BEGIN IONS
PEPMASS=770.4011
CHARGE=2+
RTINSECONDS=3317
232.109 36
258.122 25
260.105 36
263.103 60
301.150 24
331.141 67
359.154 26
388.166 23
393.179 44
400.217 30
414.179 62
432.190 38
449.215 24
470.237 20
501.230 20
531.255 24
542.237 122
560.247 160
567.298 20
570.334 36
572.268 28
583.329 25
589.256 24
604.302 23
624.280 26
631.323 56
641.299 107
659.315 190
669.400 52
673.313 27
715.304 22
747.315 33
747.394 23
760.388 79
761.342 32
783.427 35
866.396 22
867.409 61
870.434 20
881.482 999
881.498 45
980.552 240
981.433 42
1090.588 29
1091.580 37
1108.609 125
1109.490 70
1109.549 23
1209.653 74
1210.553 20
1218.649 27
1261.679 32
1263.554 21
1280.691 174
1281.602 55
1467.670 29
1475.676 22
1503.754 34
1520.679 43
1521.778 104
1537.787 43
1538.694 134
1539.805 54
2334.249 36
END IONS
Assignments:
570.334 → y5
669.400 → y6
881.482 → y8
980.552 → y9
1108.609 → y10
1209.653 → y11
1280.691 → y12
260.105 → b2
331.141 → b3
432.190 → b4
560.247 → b5
659.315 → b6
1090.588 → y10-H2O
1091.580 → y10-NH3
414.179 → b4-H2O
542.237 → b5-H2O
641.299 → b6-H2O
232.109 → a2
631.323 → a6
301.150 → internal-ATQ
400.217 → internal-VATQ
Peptide: C(cam)VATQVPDVNALPR (tentative); or C(cam)VATQVPDVNAIPR (tentative)
Leucine and isoleucine cannot be told apart here.
Measured neutral mass: 1538.788 Da

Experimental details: Digested with trypsin. Mass spectrometer: timsTOF Pro.